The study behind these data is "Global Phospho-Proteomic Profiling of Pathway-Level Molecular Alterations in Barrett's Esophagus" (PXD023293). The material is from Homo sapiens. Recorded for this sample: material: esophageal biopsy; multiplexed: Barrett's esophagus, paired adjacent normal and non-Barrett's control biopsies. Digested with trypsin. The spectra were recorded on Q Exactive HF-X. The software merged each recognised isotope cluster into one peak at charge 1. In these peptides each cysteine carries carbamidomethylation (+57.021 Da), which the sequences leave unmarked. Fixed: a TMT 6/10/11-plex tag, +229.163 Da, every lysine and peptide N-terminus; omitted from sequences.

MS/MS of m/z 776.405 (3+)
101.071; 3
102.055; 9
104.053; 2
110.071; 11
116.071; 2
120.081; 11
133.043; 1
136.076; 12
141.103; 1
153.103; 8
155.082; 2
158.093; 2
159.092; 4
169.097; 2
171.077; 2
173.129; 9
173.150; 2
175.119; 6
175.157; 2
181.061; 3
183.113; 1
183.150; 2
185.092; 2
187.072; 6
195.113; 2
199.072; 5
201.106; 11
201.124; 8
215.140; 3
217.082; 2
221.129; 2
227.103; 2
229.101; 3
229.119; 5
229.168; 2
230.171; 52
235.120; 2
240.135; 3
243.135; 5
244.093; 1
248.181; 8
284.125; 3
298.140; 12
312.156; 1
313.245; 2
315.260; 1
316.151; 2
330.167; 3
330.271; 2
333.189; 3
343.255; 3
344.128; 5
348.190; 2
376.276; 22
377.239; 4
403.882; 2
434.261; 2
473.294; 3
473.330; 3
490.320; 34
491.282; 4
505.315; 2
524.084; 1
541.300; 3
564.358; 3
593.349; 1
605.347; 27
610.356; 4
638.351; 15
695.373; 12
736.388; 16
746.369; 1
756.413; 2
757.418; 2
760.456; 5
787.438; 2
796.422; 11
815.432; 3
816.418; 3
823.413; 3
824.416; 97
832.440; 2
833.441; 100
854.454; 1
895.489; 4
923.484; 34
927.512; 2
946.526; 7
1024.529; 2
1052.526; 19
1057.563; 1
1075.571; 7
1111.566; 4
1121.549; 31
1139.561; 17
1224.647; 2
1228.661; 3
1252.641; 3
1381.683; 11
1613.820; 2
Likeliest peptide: FGGFGEVESIELPMDNK (prob. 0.99)
Modified residues: only the fixed ones
Chemical formula: C99[13C]8H165N21[15N]2O32S
Theoretical neutral mass: 2326.1921 Da
Intensity explained: 82%
Bonds covered: 16 of 16
Protein: Heterogeneous nuclear ribonucleoprotein D0 (HNRNPD, Q14103)
Species: Homo sapiens
Observed mass: 2326.193 Da
Matched peaks: 102.055: immonium E, 104.053: immonium M, 120.081: immonium F, 173.129: int(SI-CO), 183.113: int(SI-H2O), 187.072: int(GE), 199.072: int(ES-H2O), 201.106: int(PM-CO), 201.124: int(SI), 215.140: int(IE-CO), 217.082: int(ES), 229.101: int(PM), 229.119: int(EV), 230.171: tag ion, 243.135: int(IE), 298.140: int(VES-H2O), 312.156: int(ESI-H2O), 316.151: int(VES), 330.167: int(ESI), 344.128: int(PMD), 376.276: y1, 377.239: b1, 434.261: b2, 473.294: y2-NH3, 490.320: y2, 491.282: b3, 605.347: y3, 610.356: a4, 638.351: b4, 695.373: b5, 736.388: y4, 796.422: a6, 815.432: y5-H2O, 816.418: y5-NH3, 824.416: b6, 833.441: y5, 895.489: a7, 923.484: b7, 946.526: y6, 1024.529: a8, 1052.526: b8, 1057.563: y7-H2O, 1075.571: y7, 1111.566: a9, 1121.549: b9-H2O, 1139.561: b9, 1224.647: a10, 1252.641: b10, 1381.683: b11